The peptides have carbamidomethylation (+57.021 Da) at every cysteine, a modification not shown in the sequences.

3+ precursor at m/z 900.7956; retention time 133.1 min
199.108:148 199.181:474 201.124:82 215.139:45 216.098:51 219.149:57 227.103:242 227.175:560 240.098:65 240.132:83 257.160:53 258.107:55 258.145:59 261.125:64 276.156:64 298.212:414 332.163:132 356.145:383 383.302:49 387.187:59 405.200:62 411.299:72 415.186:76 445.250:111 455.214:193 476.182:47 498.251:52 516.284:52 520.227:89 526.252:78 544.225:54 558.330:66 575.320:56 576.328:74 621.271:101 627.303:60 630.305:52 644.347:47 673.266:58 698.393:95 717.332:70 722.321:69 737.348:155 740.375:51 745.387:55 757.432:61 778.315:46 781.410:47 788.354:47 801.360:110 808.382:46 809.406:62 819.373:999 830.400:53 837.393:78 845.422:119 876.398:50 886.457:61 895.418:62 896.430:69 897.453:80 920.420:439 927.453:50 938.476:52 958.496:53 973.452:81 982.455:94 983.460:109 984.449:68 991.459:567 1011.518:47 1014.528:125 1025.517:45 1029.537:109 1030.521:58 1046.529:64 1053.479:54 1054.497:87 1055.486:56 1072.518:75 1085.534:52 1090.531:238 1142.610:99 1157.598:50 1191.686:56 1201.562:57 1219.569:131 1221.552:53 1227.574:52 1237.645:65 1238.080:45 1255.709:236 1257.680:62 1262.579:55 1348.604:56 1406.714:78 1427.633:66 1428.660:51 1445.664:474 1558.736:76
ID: LLALM(ox)AQEQKLPEEVATPTTDEEK, probability 0.99
Modifications: oxidation on M5 | Theoretical neutral mass: 2699.3575 Da | Mass error: +2.8 ppm | Protein match: DNA-directed RNA polymerase I subunit RPA1 (POLR1A, O95602) | Protein positions: 341-364 | Protein's organism: Homo sapiens | Observed mass: 2699.365 Da | Order not shown by the fragments: A6-Q7, E23-K24
What each peak is:
199.108 → internal TP
199.181 → a2
227.103 → internal PE
227.175 → b2
240.098 → internal QE-H2O
257.160 → internal QK
258.107 → internal QE
258.145 → y2-H2O
261.125 → internal LM(ox)
276.156 → y2
298.212 → b3
332.163 → internal ALM(ox)
356.145 → internal PEE
383.302 → a4
387.187 → y3-H2O
405.200 → y3
411.299 → b4
415.186 → internal PTTD
445.250 → internal LALM(ox)
455.214 → internal PEEV
476.182 → internal M(ox)AQE
520.227 → y4
526.252 → internal PEEVA
544.225 → internal PTTDE
558.330 → b5
621.271 → y5
627.303 → internal PEEVAT
673.266 → internal PTTDEE
722.321 → y6
757.432 → b7
801.360 → y7-H2O
819.373 → y7
886.457 → b8
920.420 → y8
973.452 → y9-H2O
991.459 → y9
1014.528 → b9
1072.518 → y10-H2O
1090.531 → y10
1142.610 → b10
1201.562 → y11-H2O
1219.569 → y11
1255.709 → b11
1348.604 → y12
1427.633 → y13-H2O
1428.660 → y13-NH3
1445.664 → y13
1558.736 → y14

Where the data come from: The sample was obtained from Homo sapiens. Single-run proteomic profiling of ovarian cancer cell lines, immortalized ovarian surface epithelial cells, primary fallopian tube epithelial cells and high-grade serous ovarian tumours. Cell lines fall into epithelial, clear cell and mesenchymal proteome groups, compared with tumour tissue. Peptides were produced with trypsin as the protease. Frag. method: HCD.